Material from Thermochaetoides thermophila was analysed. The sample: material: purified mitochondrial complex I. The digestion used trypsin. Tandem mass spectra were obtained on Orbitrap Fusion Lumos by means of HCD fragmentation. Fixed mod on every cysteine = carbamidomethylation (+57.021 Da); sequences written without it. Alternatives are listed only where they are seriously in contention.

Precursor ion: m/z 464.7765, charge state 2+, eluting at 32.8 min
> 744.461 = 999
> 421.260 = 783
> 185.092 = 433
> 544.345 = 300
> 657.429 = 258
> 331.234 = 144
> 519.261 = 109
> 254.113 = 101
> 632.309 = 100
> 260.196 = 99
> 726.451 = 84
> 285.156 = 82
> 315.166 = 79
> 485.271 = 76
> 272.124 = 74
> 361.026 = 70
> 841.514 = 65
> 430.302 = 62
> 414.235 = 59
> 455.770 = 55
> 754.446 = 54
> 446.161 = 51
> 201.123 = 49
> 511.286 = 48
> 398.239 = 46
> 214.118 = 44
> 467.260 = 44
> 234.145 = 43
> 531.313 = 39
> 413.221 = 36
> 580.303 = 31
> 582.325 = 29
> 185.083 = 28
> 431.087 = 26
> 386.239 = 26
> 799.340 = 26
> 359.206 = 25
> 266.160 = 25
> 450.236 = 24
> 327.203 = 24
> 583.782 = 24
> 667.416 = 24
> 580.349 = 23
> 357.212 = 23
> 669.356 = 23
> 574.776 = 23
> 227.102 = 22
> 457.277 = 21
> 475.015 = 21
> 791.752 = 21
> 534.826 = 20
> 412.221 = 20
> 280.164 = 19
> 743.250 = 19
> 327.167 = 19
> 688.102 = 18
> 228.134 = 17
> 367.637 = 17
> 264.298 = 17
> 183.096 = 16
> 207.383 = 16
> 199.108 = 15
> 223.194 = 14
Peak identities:
ion	m/z
b2	185.09
internal SI	201.12
internal NV	214.12
internal IN	228.13
b3-H2O	254.11
y2	260.20
b3	272.12
internal NVA	285.16
internal SIN	315.17
internal INV	327.20
y3	331.23
internal INVA	398.24
internal PSIN	412.22
internal SINV	414.24
y8++	421.26
y4	430.30
parent-H2O++	455.77
internal PSINV	511.29
y5	544.35
b6-H2O	580.30
internal PSINVA	582.33
y6	657.43
b7	669.36
y7-H2O	726.45
y7	744.46
y8	841.51
Peptide: SPSINVALK
Probability: 99%
PTMs: none | Molecular formula: C41H73N11O13 | Theoretical neutral mass: 927.5389 Da | Mass error: -0.5 ppm | Matched intensity: 77% | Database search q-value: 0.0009 | Measured neutral mass: 927.538 Da | Peptide ends: one end was not made by the enzyme